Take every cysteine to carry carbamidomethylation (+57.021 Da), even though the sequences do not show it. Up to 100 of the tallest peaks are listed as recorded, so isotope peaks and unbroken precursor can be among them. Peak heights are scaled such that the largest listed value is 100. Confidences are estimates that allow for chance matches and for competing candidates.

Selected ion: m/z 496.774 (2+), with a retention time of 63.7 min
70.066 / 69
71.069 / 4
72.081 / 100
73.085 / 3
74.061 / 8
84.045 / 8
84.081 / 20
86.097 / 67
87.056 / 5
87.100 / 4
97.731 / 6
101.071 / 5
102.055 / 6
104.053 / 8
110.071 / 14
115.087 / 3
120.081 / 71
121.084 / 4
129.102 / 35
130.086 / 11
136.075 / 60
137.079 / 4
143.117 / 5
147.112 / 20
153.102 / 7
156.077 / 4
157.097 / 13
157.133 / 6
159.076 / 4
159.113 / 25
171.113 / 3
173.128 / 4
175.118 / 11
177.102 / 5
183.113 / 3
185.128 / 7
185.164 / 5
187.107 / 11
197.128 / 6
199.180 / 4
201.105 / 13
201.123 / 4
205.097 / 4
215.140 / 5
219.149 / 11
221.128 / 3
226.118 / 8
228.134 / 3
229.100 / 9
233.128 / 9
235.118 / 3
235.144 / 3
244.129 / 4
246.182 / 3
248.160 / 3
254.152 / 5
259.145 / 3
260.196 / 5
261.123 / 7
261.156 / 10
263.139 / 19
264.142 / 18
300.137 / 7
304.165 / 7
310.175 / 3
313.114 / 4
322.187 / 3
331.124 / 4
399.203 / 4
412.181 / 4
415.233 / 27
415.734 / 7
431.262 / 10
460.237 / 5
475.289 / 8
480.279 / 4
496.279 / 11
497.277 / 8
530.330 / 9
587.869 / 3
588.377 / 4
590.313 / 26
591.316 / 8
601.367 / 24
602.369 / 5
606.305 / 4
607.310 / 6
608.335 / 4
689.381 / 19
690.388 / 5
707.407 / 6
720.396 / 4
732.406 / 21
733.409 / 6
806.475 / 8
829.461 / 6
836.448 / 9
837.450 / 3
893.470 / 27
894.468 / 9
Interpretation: VGFVDNTIK
Chance of being right: 99%
Other possibilities: none
Chemical formula: C45H73N11O14 | Calculated mass: 991.5338 Da | Bond coverage: 7 of 8 | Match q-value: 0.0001 | Protein: Serine/threonine-protein kinase WNK2 (Wnk2, Q3UH66) | Location: 1498-1506 | Taxon: Mus musculus | Order taken from the database: N6-T7
Annotated peaks: V immonium (72.081), V immonium 13C (73.085), T immonium (74.061), K-NH3 immonium (84.081), L/I immonium (86.097), N immonium (87.056), L/I immonium 13C (87.100), F immonium (120.081), F immonium 13C (121.084), a2 (129.102), y1-NH3 (130.086), y1 (147.112), b2 (157.097), y2 (260.196), b3 (304.165), internal DNT-H2O (313.114), internal DNT (331.124), y4 (475.289), y5 (590.313), y5 13C (591.316), y6 (689.381), y6 13C (690.388), y7 (836.448), y7 13C (837.450), y8 (893.470), y8 13C (894.468)
Likely also present: YPMAVGLNK, 2+, precursor 496.76. Ions: b2 (261.123), y2 (261.156), y4 (431.262), y5 (530.330), y6 (601.367), y7 (732.406), y8 (829.461)

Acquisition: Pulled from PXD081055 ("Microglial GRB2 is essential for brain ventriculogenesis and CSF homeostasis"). Sample from Mus musculus. Sample conditions: material: whole brain; genotype: microglia-specific Grb2 knockout (Cx3cr1-Cre Grb2 fl/fl); health: hydrocephalus. Peptides were produced with trypsin as the protease. Instrument: Q Exactive Plus; fragmentation: HCD.